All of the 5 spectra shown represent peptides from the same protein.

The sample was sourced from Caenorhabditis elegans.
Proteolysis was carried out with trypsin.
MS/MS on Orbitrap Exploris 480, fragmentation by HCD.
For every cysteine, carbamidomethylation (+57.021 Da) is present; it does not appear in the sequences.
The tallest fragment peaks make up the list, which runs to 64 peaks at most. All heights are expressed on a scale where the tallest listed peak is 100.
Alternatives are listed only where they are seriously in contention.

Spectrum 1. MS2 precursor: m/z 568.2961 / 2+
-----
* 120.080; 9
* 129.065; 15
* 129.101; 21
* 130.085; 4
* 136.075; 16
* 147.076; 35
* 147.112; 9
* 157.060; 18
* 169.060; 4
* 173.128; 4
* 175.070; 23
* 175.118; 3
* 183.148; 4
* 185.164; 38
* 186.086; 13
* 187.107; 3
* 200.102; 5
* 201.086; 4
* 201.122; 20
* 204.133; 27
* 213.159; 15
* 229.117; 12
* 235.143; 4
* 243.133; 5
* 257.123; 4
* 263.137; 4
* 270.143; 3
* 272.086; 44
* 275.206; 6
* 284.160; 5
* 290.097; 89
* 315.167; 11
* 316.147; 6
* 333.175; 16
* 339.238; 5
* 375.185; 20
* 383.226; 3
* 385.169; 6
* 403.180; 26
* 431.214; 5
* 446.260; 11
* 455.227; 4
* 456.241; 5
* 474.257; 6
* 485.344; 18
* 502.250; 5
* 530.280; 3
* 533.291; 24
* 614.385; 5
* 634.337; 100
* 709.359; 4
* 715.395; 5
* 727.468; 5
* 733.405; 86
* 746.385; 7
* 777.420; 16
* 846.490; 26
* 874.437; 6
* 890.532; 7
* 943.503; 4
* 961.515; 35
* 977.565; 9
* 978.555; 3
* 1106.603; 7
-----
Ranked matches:
1) SSDLVTSLEGK [0.99]
Assigned peaks:
129.101,y1-H2O
130.085,y1-NH3
147.076,a2
147.112,y1
157.060,b2-H2O
173.128,int. VT-CO
175.070,b2
185.164,int. LV-CO
187.107,y2-NH3
201.122,int. VT
204.133,y2
213.159,int. LV
229.117,int. DL
243.133,int. LE
272.086,b3-H2O
290.097,b3
315.167,y3-H2O
316.147,y3-NH3
333.175,y3
375.185,a4
385.169,b4-H2O
403.180,b4
431.214,int. TSLE
446.260,y4
474.257,a5
502.250,b5
533.291,y5
634.337,y6
715.395,y7-H2O
733.405,y7
846.490,y8
943.503,y9-H2O
961.515,y9

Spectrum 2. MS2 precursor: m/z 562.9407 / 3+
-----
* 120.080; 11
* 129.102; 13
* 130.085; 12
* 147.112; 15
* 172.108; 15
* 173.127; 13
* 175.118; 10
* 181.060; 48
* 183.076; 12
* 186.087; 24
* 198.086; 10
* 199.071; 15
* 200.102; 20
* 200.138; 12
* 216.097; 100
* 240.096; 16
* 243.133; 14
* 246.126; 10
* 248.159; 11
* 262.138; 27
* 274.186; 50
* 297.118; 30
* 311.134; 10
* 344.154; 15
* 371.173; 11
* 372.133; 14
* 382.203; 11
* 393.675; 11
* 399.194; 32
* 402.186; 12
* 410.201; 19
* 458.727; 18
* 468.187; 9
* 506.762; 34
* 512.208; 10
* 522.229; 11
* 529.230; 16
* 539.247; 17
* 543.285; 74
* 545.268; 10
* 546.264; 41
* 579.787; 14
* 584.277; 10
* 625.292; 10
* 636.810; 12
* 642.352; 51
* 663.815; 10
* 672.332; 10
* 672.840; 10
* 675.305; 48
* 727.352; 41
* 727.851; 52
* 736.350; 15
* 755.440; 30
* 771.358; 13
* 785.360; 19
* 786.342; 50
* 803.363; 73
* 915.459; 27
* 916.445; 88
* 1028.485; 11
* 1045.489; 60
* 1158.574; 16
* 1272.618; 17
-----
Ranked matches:
1) SQQANLEIQEFHDK [0.99]
Assigned peaks:
120.080,immonium F
129.102,y1-H2O
130.085,y1-NH3
147.112,y1
186.087,int. AN
198.086,b2-H2O
199.071,b2-NH3
200.102,y3(2+)
216.097,b2
243.133,int. LE
262.138,y2
344.154,b3
393.675,y6-NH3(2+)
399.194,y3
402.186,y6(2+)
458.727,y7(2+)
512.208,b5-NH3
529.230,b5
546.264,y4
579.787,y9(2+)
625.292,b6-NH3
636.810,y10(2+)
663.815,y11-NH3(2+)
672.332,y11(2+)
675.305,y5
727.352,y12-H2O(2+)
727.851,y12-NH3(2+)
736.350,y12(2+)
771.358,b7
785.360,y6-H2O
786.342,y6-NH3
803.363,y6
916.445,y7
1045.489,y8
1158.574,y9
1272.618,y10

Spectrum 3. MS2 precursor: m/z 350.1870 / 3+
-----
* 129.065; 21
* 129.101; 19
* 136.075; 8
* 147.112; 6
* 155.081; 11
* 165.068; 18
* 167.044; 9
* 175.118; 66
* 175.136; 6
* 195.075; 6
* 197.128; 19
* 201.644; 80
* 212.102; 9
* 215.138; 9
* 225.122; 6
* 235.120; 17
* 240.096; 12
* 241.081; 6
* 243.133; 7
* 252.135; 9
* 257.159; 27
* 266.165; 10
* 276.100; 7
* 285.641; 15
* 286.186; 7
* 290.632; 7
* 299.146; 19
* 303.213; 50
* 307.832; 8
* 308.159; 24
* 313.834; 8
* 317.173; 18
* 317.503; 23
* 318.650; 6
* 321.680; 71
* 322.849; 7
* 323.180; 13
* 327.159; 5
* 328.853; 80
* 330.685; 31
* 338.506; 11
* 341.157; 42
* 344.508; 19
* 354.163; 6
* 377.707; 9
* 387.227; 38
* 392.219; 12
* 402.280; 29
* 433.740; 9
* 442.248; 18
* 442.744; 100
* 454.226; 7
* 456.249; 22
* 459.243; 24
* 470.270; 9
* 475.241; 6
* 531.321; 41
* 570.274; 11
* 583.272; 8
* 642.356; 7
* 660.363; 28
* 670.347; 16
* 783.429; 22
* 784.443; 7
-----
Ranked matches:
1) M[+15.9949]QLEEVKR [0.99]
Assigned peaks:
175.118,y1
201.644,y3(2+)
212.102,b2-CH4SO
215.138,int. LE-CO
225.122,int. LE-H2O
243.133,int. LE
257.159,y4-H2O(2+)
266.165,y4(2+)
276.100,b2
286.186,y2-NH3
303.213,y2
321.680,y5-H2O(2+)
328.853,p-CH4SO(3+)
330.685,y5(2+)
344.508,p-NH3(3+)
387.227,y6(2+)
402.280,y3
442.248,y7-H2O(2+)
442.744,y7-NH3(2+)
454.226,b4-CH4SO
531.321,y4
583.272,b5-CH4SO
642.356,y5-H2O
660.363,y5

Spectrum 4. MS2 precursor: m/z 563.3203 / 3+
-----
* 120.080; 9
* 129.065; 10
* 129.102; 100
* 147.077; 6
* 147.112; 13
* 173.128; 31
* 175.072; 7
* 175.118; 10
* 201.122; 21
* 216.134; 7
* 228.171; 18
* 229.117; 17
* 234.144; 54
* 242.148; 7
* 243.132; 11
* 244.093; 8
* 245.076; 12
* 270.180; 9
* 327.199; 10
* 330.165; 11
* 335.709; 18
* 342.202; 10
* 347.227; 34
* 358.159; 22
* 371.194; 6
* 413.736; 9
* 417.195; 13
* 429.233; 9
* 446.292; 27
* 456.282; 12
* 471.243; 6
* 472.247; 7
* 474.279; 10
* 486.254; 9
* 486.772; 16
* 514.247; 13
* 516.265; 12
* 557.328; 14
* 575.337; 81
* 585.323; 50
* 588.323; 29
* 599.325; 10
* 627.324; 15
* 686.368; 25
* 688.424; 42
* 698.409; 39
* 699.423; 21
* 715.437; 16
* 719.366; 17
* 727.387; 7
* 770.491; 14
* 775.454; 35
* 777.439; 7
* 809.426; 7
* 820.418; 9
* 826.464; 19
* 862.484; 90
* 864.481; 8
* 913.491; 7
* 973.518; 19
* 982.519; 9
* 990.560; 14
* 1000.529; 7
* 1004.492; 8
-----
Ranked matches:
1) VKIDELQSSIEVLSK [0.99]
Assigned peaks:
129.102,y1-H2O
147.077,int. SS-CO
147.112,y1
173.128,int. SI-CO
175.072,int. SS
201.122,int. SI
216.134,y2-H2O
228.171,b2
229.117,int. ID
234.144,y2
242.148,int. LQ
243.132,int. EL
245.076,int. DE
330.165,int. SIE
335.709,y6-H2O(2+)
342.202,int. IEV
347.227,y3
358.159,int. IDE
371.194,int. ELQ
413.736,b7(2+)
417.195,int. SSIE
429.233,int. SIEV
446.292,y4
456.282,b4
471.243,int. IDEL
486.254,int. KIDE
486.772,y9-H2O(2+)
557.328,a5
575.337,y5
585.323,b5
688.424,y6
698.409,b6
775.454,y7
809.426,b7-NH3
826.464,b7
862.484,y8
913.491,b8
973.518,y9-NH3
982.519,b9-H2O
990.560,y9
1000.529,b9

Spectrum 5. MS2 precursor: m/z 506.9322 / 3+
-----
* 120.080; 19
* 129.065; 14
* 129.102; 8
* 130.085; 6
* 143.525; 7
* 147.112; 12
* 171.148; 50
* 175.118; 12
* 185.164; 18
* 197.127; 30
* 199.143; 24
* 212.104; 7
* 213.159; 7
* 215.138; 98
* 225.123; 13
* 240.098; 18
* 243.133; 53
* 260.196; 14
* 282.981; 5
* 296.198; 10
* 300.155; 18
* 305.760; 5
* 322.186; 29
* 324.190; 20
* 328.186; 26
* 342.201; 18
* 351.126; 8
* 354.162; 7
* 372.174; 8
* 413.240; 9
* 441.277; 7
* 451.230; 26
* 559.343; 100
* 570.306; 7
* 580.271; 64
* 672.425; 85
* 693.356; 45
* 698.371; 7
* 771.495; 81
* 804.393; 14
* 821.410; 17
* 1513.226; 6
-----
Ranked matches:
1) VVELEQQLEEFR [0.99]
Assigned peaks:
120.080,immonium F
171.148,a2
175.118,y1
199.143,b2
322.186,y2
324.190,int. VEL-H2O
328.186,b3
342.201,int. VEL
354.162,int. ELE-H2O
372.174,int. ELE
451.230,y3
570.306,b5
580.271,y4
693.356,y5
698.371,b6
804.393,y6-NH3
821.410,y6

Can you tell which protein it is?
HoloCentric chromosome binding Protein (hcp-1, O76447).

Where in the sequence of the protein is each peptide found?
SQQANLEIQEFHDK (427-440), VVELEQQLEEFR (500-511), MQLEEVKR (558-565), VKIDELQSSIEVLSK (635-649), SSDLVTSLEGK (998-1008).

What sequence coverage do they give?
Sequence coverage: 60/1475 residues, 4%.